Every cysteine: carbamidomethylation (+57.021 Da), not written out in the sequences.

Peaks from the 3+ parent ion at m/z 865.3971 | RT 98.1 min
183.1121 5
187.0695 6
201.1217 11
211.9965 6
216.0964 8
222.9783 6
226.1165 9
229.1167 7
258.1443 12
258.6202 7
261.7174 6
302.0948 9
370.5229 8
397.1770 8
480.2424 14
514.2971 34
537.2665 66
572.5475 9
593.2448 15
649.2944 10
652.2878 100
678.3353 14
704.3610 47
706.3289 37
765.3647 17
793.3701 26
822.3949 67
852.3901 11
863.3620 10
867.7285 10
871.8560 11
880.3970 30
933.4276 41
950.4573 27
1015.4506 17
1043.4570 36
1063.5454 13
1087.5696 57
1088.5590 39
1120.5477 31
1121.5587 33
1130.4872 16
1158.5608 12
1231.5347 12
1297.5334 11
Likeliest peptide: RECFLSSYSTNEGLQGLDGGFEK, 0.99
Modified residues: only the fixed ones
Calculated mass: 2593.1755 Da
Backbone bonds with an ion: 15 of 22
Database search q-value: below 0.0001
Protein's organism: Mytilus edulis
Neutral mass: 2593.169 Da
Order not fixed by the main ion series: R1-F4, N11-E12, G20-K23
Matched peaks: 183.1121 = int(LS-H2O) | 187.0695 = int(EG) | 201.1217 = int(LS) | 216.0964 = int(TN) | 229.1167 = int(LD) | 258.1443 = y2-H2O | 397.1770 = b6 2+ | 480.2424 = y4 | 537.2665 = y5 | 593.2448 = b4 | 652.2878 = y6 | 678.3353 = a5 | 706.3289 = b5 | 765.3647 = y7 | 793.3701 = b6 | 822.3949 = y8 | 863.3620 = b7-NH3 | 880.3970 = b7 | 933.4276 = y9-NH3 | 950.4573 = y9 | 1043.4570 = b8 | 1063.5454 = y10 | 1120.5477 = y11 | 1121.5587 = y11 13C | 1130.4872 = b9 | 1231.5347 = b10

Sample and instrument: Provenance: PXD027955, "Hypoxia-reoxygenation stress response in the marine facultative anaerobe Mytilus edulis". The sample originates from Mytilus edulis. Recorded for this sample: material: digestive gland mitochondria; extract: phosphoprotein enrichment; treatment: normoxic control. Proteins were subjected to digestion with trypsin. The mass spectrometer used for acquisition was Q Exactive.